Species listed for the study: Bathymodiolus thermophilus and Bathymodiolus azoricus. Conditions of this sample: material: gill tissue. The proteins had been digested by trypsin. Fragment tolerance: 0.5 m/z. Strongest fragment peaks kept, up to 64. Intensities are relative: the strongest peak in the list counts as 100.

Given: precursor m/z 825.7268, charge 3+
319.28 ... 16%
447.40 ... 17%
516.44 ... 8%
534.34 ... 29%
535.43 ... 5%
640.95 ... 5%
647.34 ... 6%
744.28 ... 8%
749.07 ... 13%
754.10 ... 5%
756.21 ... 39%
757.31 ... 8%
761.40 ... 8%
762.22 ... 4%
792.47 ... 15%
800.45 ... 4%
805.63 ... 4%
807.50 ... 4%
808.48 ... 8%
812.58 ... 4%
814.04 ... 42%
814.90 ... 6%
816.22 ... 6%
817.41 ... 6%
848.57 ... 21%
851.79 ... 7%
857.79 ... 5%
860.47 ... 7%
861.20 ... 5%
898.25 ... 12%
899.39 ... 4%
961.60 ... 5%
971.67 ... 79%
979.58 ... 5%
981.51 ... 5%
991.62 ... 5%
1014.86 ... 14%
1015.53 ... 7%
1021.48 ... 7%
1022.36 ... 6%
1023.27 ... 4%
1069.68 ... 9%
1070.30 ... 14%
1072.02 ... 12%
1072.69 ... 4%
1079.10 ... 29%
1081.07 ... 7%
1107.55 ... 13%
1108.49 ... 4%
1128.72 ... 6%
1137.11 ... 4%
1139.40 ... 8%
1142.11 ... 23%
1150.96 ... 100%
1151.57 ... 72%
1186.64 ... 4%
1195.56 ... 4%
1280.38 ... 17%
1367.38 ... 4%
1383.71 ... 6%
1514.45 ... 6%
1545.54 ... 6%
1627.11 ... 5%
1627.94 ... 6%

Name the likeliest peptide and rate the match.
WQYDYPQEGISFISNLSQGSR (prob. 99%)

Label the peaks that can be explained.
b20^2+ (1150.96), b16^2+ (971.67), b13^2+ (814.04), b5 (756.21), b18^2+ (1079.10), y5 (534.34), b20-H2O^2+ (1142.11), y8 (848.57), b10 (1280.38), y4 (447.40), y3 (319.28), b18-H2O^2+ (1070.30), b17^2+ (1014.86), b19^2+ (1107.55), b12-H2O^2+ (749.07), y19-H2O^2+ (1072.02), y7 (761.40), b5 iso1 (757.31), y5-H2O (516.44), y16^2+ (860.47), y19^2+ (1081.07), y6 (647.34), b13 (1627.94), b10^2+ (640.95), y5 iso1 (535.43), b7 (981.51), y9 (961.60), b13-H2O^2+ (805.63), y11 (1195.56), y7 iso1 (762.22)

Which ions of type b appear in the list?
b5, b7, b10, b13, b16, b17, b18, b19 and b20.